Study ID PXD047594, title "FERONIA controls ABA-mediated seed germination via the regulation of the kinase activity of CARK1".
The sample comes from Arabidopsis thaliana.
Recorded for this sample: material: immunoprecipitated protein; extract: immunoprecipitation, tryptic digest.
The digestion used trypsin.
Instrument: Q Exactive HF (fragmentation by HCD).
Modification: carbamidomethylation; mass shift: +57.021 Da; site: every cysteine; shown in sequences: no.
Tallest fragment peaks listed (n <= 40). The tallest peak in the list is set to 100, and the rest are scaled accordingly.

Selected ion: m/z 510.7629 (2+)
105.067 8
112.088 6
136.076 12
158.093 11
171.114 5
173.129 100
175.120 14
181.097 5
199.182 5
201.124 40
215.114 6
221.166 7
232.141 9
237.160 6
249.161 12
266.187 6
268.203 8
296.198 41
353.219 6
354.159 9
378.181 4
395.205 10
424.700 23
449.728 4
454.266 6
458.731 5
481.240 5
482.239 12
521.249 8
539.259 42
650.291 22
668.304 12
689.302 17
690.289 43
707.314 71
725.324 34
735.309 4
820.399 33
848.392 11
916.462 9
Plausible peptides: unidentified
Measured neutral mass: 1019.511 Da